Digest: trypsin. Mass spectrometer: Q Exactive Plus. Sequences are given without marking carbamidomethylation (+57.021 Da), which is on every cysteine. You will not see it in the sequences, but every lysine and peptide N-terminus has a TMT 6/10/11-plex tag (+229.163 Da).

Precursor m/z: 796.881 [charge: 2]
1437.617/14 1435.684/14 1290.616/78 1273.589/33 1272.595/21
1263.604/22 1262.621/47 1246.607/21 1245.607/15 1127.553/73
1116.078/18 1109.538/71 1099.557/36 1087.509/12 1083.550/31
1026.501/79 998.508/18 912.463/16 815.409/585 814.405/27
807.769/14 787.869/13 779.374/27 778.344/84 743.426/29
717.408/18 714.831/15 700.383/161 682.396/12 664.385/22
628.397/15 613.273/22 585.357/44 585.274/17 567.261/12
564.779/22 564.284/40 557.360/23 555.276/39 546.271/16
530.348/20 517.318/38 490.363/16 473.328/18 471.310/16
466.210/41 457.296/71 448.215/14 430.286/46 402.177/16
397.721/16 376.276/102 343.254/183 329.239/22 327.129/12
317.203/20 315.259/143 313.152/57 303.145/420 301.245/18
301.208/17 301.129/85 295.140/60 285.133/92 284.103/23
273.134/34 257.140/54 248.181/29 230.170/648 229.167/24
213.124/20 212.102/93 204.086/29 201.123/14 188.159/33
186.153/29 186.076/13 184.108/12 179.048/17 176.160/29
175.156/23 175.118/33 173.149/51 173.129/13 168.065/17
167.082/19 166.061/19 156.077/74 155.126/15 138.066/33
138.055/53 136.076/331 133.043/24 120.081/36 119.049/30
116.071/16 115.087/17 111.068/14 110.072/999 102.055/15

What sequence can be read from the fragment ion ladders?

The neutral mass calculated from the precursor m/z 796.881 and charge 2+ is 1591.747 Da.

y series | from C-terminus | start H2O + H+ (19.018):
y2 303.145: +284.127 = a gap (could be F + H, in either order)
y3 466.210: +163.065 = Y
y4 567.261: +101.051 = T
y6 778.344: +211.083 = a gap (could be N + P, in either order)
Last y -> MH+ (whole peptide): 814.41 = a gap (residues unknown)

From the N-terminus, the b series, with one proton (1.007) as its origin:
b1 343.254: +342.247 = L/I with the terminal +229.16
b2 457.296: +114.042 = N
b3 585.357: +128.061 = Q
b4 700.383: +115.026 = D
b5 815.409: +115.026 = D
b6 912.463: +97.054 = P
b7 1026.501: +114.038 = N
b8 1127.553: +101.052 = T
b9 1290.616: +163.063 = Y
Remaining mass between the last b ion and MH+ - H2O: 284.13 = a gap (could be F + H, in either order)

Partial sequence: LNQDDPNTY[284.127 Da]. L = Leu or Ile.

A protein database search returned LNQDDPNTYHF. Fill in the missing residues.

Gap 284.127 -> HF (284.127)
Its calculated mass is 1591.747 Da, and the precursor gives 1591.747.

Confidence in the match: almost certain, 99%
Peak labels: y(2) = 303.145, y(3) = 466.210, y(4) = 567.261, y(6) = 778.344, b(1) = 343.254, b(2) = 457.296, b(3) = 585.357, b(4) = 700.383, b(5) = 815.409, b(6) = 912.463, b(7) = 1026.501, b(8) = 1127.553, b(9) = 1290.616, y(2)-H2O = 285.133, b(8)-H2O = 1109.538, b(9)-H2O = 1272.595, b(9)-NH3 = 1273.589, a(1) = 315.259, a(3) = 557.360, a(7) = 998.508, a(8) = 1099.557, a(9) = 1262.621, prec-H2O 2+ = 787.869, int. PN-CO = 184.108, int. PN = 212.102, int. YH-CO = 273.134, int. PNT-H2O = 295.140, int. YH = 301.129, int. PNT = 313.152, int. DPN = 327.129, int. TYH = 402.177, int. PNTYH = 613.273, immonium H = 110.072, immonium F = 120.081, immonium Y = 136.076, cleaved tag = 230.170